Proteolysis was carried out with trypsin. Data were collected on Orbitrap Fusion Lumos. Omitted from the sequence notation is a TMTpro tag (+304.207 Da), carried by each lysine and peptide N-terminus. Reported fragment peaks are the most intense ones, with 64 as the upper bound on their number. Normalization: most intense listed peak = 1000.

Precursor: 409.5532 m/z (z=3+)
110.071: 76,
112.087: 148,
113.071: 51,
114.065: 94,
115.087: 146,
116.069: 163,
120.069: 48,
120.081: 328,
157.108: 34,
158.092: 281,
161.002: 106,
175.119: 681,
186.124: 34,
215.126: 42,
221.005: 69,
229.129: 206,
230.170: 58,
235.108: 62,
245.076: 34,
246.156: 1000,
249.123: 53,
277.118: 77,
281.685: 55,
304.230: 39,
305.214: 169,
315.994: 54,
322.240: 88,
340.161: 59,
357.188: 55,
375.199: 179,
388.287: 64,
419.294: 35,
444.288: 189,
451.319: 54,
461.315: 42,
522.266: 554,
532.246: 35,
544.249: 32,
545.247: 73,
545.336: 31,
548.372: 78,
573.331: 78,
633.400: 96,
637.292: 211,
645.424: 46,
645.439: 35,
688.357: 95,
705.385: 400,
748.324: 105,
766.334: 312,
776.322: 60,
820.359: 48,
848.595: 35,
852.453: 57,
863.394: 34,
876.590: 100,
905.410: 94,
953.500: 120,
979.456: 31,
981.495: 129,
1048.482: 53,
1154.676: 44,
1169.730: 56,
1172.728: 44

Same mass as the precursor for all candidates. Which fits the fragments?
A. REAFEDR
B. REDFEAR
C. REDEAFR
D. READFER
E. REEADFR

Option B, REDFEAR.

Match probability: 99%
Peak labels: 246.156 -> y2, 175.119 -> y1, 522.266 -> y4, 705.385 -> b3, 120.081 -> imm(F), 766.334 -> y6, 158.092 -> y1-NH3, 637.292 -> y5, 229.129 -> y2-NH3, 375.199 -> y3, 305.214 -> whole tag, 112.087 -> imm(R-NH3), 981.495 -> b5, 953.500 -> a5, 748.324 -> y6-H2O, 688.357 -> b3-NH3, 573.331 -> b2-NH3, 277.118 -> internal-FE, 852.453 -> b4, 357.188 -> y3-H2O, 249.123 -> internal-FE-CO, 461.315 -> b1, 245.076 -> internal-ED, 157.108 -> y1-H2O